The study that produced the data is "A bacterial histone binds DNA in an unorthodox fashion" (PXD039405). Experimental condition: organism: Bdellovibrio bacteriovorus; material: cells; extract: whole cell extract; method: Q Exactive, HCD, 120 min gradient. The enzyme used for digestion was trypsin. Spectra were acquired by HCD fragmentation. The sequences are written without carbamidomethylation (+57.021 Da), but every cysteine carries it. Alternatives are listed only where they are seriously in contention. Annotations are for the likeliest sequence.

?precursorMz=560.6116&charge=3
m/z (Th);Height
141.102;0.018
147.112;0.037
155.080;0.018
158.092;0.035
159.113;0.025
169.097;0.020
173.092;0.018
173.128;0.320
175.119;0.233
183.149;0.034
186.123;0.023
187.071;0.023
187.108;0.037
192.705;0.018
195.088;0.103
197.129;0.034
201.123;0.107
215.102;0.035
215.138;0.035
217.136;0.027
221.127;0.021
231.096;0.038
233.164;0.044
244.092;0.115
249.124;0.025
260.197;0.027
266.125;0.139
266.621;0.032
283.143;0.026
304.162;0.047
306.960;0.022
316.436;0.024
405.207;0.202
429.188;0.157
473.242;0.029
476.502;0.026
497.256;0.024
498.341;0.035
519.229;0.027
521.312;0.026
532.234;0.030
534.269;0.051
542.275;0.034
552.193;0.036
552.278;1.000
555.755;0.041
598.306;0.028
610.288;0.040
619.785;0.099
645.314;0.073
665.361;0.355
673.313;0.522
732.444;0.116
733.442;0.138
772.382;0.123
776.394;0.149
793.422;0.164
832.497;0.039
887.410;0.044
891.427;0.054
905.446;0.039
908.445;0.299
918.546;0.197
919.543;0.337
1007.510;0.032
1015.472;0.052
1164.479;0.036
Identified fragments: 175.12 y_1+, 304.16 y_2+, 405.21 y_3+, 552.28 y_4+, 665.36 y_5+, 793.42 y_6+, 908.45 y_7+, 1007.51 y_8+, 195.09 b_2+, 266.13 b_3+, 429.19 b_4+, 673.31 b_6+, 772.38 b_7+, 887.41 b_8+, 1015.47 b_9+, 158.09 y_1-NH3+, 534.27 y_4-H2O+, 776.39 y_6-NH3+, 891.43 y_7-NH3+, 645.31 a_6+, 187.11 internal-VD-CO, 215.10 internal-VD, 221.13 internal-FT-CO, 231.10 internal-TE, 244.09 internal-DQ, 249.12 internal-FT
Putative IDs:
1. GHAYMLVDQIFTER	99%
PTMs: none
Chemical formula: C75H114N20O22S
Error: -0.4 ppm
Share of listed intensity explained: 64%
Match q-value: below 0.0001
Source protein: nitrite reductase (cytochrome; ammonia-forming) (B9G79_05130, A0A1Z3N6A3)
Taxon: Bdellovibrio bacteriovorus
Measured neutral mass: 1678.813 Da